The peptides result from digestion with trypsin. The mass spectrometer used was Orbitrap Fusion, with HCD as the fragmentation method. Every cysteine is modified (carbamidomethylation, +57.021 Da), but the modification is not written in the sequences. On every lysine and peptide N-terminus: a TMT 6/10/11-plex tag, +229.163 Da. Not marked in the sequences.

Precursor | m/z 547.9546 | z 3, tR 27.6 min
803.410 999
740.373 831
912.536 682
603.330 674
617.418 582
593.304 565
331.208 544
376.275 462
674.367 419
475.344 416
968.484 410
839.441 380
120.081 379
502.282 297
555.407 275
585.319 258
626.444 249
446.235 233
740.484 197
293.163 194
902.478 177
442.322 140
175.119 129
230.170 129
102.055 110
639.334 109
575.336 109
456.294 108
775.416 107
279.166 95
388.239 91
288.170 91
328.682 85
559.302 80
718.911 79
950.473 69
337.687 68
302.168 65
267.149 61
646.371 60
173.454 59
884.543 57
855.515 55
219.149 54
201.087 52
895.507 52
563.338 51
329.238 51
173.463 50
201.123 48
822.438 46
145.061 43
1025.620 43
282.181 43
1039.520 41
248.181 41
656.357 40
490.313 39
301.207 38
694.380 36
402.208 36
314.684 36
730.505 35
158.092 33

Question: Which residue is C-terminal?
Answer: Arginine, i.e. R.

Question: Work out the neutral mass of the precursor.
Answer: From (m/z − 1.00728) × 3 we get 1640.842 Da.

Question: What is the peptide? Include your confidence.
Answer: ASNTAEVFFDGVR - firm

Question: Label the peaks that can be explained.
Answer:
* 175.119 = y1
* 331.208 = y3
* 446.235 = y4
* 593.304 = y5
* 740.373 = y6
* 839.441 = y7
* 968.484 = y8
* 1039.520 = y9
* 301.207 = b1
* 388.239 = b2
* 502.282 = b3
* 603.330 = b4
* 674.367 = b5
* 803.410 = b6
* 902.478 = b7
* 158.092 = y1-NH3
* 950.473 = y8-H2O
* 585.319 = b4-H2O
* 656.357 = b5-H2O
* 575.336 = a4
* 646.371 = a5
* 775.416 = a6
* 201.087 = internal-AE
* 102.055 = Imm-E
* 120.081 = Imm-F
* 230.170 = intact tag

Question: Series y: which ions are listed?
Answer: y1, y3, y4, y5, y6, y7, y8 and y9.

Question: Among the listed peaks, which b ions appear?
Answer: b1, b2, b3, b4, b5, b6 and b7.